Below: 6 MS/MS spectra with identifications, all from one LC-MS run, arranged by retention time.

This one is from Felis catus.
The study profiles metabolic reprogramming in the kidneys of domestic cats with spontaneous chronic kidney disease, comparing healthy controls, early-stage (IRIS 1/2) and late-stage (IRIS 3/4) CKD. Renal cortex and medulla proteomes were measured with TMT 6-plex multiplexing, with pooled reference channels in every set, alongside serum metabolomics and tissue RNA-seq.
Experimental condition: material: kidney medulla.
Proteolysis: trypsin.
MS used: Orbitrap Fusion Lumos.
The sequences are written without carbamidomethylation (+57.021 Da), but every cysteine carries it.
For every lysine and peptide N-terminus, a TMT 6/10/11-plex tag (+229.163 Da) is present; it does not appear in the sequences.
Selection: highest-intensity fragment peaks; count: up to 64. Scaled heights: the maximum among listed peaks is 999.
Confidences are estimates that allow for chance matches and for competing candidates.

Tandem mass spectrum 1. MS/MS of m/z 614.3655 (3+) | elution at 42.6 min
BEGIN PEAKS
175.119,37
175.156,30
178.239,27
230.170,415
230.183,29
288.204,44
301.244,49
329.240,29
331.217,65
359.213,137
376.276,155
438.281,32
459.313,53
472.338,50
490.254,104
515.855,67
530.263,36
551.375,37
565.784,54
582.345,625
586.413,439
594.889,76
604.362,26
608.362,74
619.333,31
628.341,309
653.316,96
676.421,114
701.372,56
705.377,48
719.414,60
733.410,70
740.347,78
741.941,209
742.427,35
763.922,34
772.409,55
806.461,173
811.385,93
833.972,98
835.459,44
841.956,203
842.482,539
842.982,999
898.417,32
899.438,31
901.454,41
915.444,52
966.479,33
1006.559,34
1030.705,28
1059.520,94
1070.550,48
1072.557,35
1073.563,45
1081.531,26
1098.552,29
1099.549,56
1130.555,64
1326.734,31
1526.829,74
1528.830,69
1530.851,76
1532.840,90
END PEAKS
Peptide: EMYSASKPLK - 99%
Molecular formula: C75[13C]12H144N15[15N]3O22S | Cleavages seen: 8 of 9 | From protein: S-adenosyl-L-homocysteine hydrolase NAD binding domain-containing protein (AHCY, A0ABI7Z0G6) | Protein's organism: Felis catus | Order not shown by the fragments: P8-L9
Peak assignments: {"586.413": "y3", "230.170": "intact tag", "628.341": "b7++", "741.941": "y9++", "376.276": "y1", "359.213": "b1", "676.421": "y8++", "490.254": "b2", "653.316": "b3", "811.385": "b5", "740.347": "b4", "594.889": "y7++", "608.362": "precursor-H2O+++", "733.410": "b9++", "515.855": "y5++", "331.217": "a1", "472.338": "y4++", "551.375": "y6++", "898.417": "b6", "619.333": "b7-H2O++", "1030.705": "y5"}

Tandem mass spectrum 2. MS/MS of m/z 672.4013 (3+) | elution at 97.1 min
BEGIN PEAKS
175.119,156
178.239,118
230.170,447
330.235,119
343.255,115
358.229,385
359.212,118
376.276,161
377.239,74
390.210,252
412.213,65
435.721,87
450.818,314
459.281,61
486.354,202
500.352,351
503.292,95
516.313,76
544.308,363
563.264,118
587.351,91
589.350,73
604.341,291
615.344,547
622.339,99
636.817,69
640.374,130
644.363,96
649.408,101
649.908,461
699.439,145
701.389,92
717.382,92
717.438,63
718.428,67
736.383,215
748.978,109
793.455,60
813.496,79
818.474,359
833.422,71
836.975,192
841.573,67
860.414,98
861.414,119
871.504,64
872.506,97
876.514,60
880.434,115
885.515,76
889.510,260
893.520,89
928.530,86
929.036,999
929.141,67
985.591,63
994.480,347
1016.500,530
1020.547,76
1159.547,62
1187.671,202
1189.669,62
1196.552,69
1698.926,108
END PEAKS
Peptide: LSLKVPSDVVEGSAR - 99%
Molecular formula: C83[13C]8H157N21[15N]2O27 | Cleavages seen: 10 of 14 | From protein: Pregnancy zone protein-like (PZP, A0ABI7YCX2) | Protein's organism: Felis catus | Order not shown by the fragments: L3-K4, P6-D8, G12-S13
Peak assignments: {"1016.500": "y10", "649.908": "b8++", "230.170": "intact tag", "500.352": "b5++", "450.818": "b4++", "390.210": "y4", "836.975": "y14++", "175.119": "y1", "699.439": "b9++", "343.255": "b1", "748.978": "b10++", "717.382": "y7", "813.496": "b11++", "885.515": "b13++", "793.455": "y13++", "876.514": "b13-H2O++"}

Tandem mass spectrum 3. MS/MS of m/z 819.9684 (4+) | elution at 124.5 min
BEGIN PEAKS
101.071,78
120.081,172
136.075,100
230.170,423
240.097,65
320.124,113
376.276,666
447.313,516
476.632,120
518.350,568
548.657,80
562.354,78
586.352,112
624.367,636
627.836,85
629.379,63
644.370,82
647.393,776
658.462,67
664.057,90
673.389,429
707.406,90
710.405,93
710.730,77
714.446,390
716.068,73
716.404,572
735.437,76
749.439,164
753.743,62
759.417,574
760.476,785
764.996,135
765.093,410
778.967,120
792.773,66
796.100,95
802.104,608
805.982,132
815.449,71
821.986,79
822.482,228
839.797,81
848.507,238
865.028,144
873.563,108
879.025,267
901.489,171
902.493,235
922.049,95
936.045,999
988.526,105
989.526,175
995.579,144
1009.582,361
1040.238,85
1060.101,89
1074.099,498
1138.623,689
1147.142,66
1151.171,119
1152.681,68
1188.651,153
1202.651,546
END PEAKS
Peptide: AKPKEADESLNFEEQILEAAK - 99%
Molecular formula: C135[13C]16H246N30[15N]4O45 | Cleavages seen: 15 of 20 | From protein: Talin 1 (TLN1, A0ABI7X3Y4) | Protein's organism: Felis catus | Order not shown by the fragments: A1-K2, P3-D7
Peak assignments: {"936.045": "b11++", "760.476": "y5", "647.393": "y4", "1138.623": "b14++", "376.276": "y1", "624.367": "b11+++", "802.104": "b15+++", "759.417": "b14+++", "716.404": "b13+++", "518.350": "y3", "1202.651": "b15++", "447.313": "y2", "1074.099": "b13++", "673.389": "b12+++", "230.170": "intact tag", "714.446": "b7++", "1009.582": "b12++", "879.025": "b10++", "822.482": "b9++", "120.081": "imm F", "778.967": "b8++", "476.632": "b7+++", "586.352": "b10+++", "873.563": "y6", "839.797": "b16+++", "548.657": "b9+++", "101.071": "imm Q", "658.462": "b2", "629.379": "y4-H2O"}

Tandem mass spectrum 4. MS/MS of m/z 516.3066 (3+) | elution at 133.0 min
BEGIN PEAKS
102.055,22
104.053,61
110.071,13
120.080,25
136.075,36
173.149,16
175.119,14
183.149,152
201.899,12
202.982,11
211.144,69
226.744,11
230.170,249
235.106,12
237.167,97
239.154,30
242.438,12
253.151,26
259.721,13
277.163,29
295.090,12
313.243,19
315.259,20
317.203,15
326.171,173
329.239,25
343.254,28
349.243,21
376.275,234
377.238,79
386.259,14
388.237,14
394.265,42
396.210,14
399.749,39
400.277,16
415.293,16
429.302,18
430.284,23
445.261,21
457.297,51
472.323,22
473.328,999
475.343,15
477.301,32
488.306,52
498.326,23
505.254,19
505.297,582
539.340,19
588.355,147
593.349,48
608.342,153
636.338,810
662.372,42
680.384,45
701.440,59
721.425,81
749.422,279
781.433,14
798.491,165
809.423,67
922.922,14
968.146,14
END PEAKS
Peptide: FQMIPLDPK - 99%
Molecular formula: C67[13C]8H121N13[15N]2O17S | Cleavages seen: 8 of 8 | From protein: Thrombospondin 1 (THBS1, A0ABI7YQD1) | Protein's organism: Felis catus | Order not shown by the fragments: none
Peak assignments: {"473.328": "y2", "636.338": "b3", "505.297": "b2", "749.422": "b4", "230.170": "intact tag", "376.275": "y1", "326.171": "int(PLD)", "798.491": "y5", "608.342": "a3", "183.149": "int(IP-CO)", "588.355": "y3", "237.167": "y2++", "721.425": "a4", "377.238": "b1", "211.144": "int(IP)", "104.053": "imm M", "701.440": "y4", "399.749": "y5++", "477.301": "a2", "120.080": "imm F", "349.243": "a1"}

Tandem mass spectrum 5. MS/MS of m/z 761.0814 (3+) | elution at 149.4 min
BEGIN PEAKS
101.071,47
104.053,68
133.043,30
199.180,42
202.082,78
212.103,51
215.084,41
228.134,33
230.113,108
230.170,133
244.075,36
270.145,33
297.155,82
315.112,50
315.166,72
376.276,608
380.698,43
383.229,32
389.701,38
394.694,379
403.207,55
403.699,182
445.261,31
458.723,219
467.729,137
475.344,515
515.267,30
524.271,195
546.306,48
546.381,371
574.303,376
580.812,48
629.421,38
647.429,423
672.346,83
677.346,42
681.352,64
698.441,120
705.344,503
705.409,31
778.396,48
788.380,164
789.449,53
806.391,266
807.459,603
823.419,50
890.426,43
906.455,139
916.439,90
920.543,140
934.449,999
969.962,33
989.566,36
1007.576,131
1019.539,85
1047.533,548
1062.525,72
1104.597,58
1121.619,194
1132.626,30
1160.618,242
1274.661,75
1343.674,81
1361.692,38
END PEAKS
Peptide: GTGEMTQLLNSLCTAVK - 99%
Molecular formula: C91[13C]8H171N23[15N]2O31S2 | Cleavages seen: 14 of 16 | From protein: Fructose-1,6-bisphosphatase 1 (FBP1, A0ABI7WF20) | Protein's organism: Felis catus | Order not shown by the fragments: G1-G3
Peak assignments: {"934.449": "b7", "376.276": "y1", "807.459": "y5", "1047.533": "b8", "475.344": "y2", "705.344": "b5", "647.429": "y4", "574.303": "b4", "546.381": "y3", "806.391": "b6", "1160.618": "b9", "1121.619": "y8", "788.380": "b6-H2O", "920.543": "y6", "906.455": "a7", "230.170": "intact tag", "1007.576": "y7", "230.113": "int(TQ)", "916.439": "b7-H2O", "1019.539": "a8", "297.155": "int(LNS-H2O)", "1343.674": "b11-H2O", "202.082": "int(NS)", "1274.661": "b10", "315.166": "int(LNS)", "104.053": "imm M", "1104.597": "y8-NH3", "789.449": "y5-H2O", "212.103": "int(TQ-H2O)", "778.396": "a6", "546.306": "a4", "101.071": "imm Q", "677.346": "a5", "629.421": "y4-H2O", "1361.692": "b11", "989.566": "y7-H2O", "228.134": "int(LN)", "445.261": "b3", "133.043": "imm C(cam)", "1132.626": "a9"}

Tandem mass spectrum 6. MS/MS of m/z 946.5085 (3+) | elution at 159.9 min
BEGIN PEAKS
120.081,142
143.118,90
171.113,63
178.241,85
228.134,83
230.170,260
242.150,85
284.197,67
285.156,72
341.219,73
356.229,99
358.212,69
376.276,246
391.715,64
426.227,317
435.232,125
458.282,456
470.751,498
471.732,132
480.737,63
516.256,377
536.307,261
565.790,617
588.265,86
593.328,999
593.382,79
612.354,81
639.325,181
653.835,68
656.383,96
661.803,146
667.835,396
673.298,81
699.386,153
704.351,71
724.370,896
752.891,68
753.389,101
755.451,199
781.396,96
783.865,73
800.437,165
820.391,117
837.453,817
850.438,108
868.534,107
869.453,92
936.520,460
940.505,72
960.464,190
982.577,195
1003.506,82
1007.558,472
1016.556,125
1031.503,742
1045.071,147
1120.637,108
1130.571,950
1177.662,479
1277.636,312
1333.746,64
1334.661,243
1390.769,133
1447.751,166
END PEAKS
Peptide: VEPGSTCAVFGLGGVGLAVIMGCK - 99%
Molecular formula: C119[13C]8H211N29[15N]2O35S3 | Cleavages seen: 20 of 23 | From protein: S-(hydroxymethyl)glutathione dehydrogenase (ADH5, A0ABI7ZZ88) | Protein's organism: Felis catus | Order not shown by the fragments: V1-E2, P3-G4, G14-V15
Peak assignments: {"593.328": "y3", "1130.571": "b9", "724.370": "y4", "837.453": "y5", "1031.503": "b8", "1177.662": "y9", "1007.558": "y7", "936.520": "y6", "458.282": "b2", "1277.636": "b10", "536.307": "y2", "230.170": "intact tag", "376.276": "y1", "1334.661": "b11", "960.464": "b7", "1447.751": "b12", "800.437": "b6", "699.386": "b5", "120.081": "imm F", "1390.769": "y12", "1120.637": "y8", "143.118": "int(AV-CO)", "242.150": "int(GLA)", "228.134": "int(GLG)", "1003.506": "a8", "612.354": "b4", "341.219": "int(VGLA)", "940.505": "precursor-H2O+++", "285.156": "int(GLGG)", "284.197": "int(LAV)", "1333.746": "y11", "171.113": "int(AV)"}